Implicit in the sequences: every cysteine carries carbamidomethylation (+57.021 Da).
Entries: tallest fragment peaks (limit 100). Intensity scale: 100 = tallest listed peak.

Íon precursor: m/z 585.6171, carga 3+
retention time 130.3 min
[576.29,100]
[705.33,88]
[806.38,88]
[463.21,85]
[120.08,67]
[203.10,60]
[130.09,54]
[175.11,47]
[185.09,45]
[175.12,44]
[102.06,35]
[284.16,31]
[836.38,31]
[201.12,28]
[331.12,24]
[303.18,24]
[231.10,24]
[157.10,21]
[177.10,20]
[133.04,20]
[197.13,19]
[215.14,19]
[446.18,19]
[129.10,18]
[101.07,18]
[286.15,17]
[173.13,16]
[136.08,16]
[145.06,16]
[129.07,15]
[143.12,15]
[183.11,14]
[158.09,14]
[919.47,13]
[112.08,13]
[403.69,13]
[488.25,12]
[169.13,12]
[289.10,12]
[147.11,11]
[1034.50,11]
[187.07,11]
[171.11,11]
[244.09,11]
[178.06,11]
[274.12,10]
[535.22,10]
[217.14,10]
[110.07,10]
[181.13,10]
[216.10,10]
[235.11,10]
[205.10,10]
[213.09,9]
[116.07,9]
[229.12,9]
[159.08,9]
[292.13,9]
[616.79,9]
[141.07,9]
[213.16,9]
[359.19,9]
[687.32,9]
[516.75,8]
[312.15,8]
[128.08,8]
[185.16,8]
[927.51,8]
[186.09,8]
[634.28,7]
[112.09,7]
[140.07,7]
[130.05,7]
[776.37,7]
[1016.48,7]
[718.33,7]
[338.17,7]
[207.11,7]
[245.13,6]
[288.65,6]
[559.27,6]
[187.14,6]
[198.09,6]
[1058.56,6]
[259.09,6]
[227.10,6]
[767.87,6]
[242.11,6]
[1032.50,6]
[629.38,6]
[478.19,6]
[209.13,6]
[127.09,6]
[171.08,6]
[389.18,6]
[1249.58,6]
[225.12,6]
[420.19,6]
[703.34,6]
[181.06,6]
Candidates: {"TTVGFSGADLTEICQR": "secure"}
Chemical formula: C73H119N21O27S
Monoisotopic mass: 1753.8305 Da
Error: -0.6 ppm
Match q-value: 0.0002
Protein's organism: Brugia malayi
Order not fixed by the main ion series: V3-G4, S6-A8
Peak labels:
101.07 imm(Q)
102.06 imm(E)
112.09 imm(R-NH3)
120.08 imm(F)
129.07 internal GA
129.10 internal VG-CO
133.04 imm(C(cam))
145.06 internal SG
157.10 internal VG
158.09 y1-NH3
159.08 internal AD-CO
173.13 internal TV-CO
175.11 a2
175.12 y1
177.10 internal GF-CO
183.11 internal TV-H2O
185.09 b2-H2O
187.07 internal AD
187.14 internal LT-CO
197.13 internal LT-H2O
198.09 internal SGA-H2O
201.12 internal TV
203.10 b2
205.10 internal GF
207.11 internal FS-CO
213.09 internal TE-H2O
215.14 internal LT
216.10 internal SGA
229.12 internal DL
231.10 internal TE
235.11 internal FS
244.09 internal GAD
274.12 internal IC
284.16 b3-H2O
286.15 y2-NH3
288.65 y4 2+
289.10 internal CQ
292.13 internal GFS
303.18 y2
331.12 internal SGAD
359.19 b4
403.69 y6 2+
446.18 y3-NH3
463.21 y3
488.25 b5-H2O
559.27 y4-NH3
576.29 y4
687.32 y5-H2O
703.34 b8-H2O
705.33 y5
718.33 y13-H2O 2+
767.87 y14-H2O 2+
806.38 y6
836.38 b9
919.47 y7
1016.48 y8-H2O
1032.50 b11-H2O
1034.50 y8
1249.58 y11

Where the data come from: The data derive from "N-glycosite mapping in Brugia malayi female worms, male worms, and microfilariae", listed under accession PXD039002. The specimen is from Brugia malayi. Sample details: material: whole worms; time: adult male; treatment: PNGase F deglycosylation in 18O water; extract: total tryptic peptides (no enrichment). The protein sample was treated with trypsin for digestion. The peptides were measured on Q Exactive.